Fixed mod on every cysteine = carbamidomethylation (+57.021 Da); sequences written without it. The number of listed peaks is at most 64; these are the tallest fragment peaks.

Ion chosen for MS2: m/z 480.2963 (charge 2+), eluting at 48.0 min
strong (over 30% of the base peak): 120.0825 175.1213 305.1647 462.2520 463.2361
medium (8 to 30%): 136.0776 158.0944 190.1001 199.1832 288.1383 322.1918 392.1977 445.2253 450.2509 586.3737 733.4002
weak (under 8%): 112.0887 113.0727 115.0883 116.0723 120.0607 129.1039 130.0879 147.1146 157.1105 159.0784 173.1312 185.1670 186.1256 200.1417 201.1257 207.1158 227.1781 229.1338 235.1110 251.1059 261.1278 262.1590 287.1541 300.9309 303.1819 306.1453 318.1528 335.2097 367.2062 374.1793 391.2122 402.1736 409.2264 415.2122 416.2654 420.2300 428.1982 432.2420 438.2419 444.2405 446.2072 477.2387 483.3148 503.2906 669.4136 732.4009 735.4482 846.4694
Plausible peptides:
1. LLM[Oxidation]GILAGR: 0.95
Mods: oxidation on M3; Share of listed intensity explained: 30%; Bonds covered: 5 of 8; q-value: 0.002; Stretches of unproven order: G4-I5, A7-G8
Interpreted peaks: 175.1213 = y1 | 303.1819 = y3 | 416.2654 = y4 | 586.3737 = y6 | 733.4002 = y7 | 367.2062 = y7++ | 227.1781 = b2 | 157.1105 = y1-H2O | 158.0944 = y1-NH3 | 669.4136 = y7-CH4SO | 335.2097 = y7-CH4SO++ | 199.1832 = a2 | 318.1528 = int(LM[Oxidation]G) | 112.0887 = immonium R-NH3

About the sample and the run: Cells lysed in 8 M urea by bead beating, reduced (DTT), alkylated (chloroacetamide), trypsin digested, desalted; nanoLC C18 50 min gradient on Q Exactive HF-X, DDA, HCD, positive mode, label-free quantification. Recorded for this sample: material: bacterial cells; medium: meat simulation medium; time: exponential growth phase. enzyme=trypsin. Instrument = Q Exactive HF-X; fragmentation = HCD.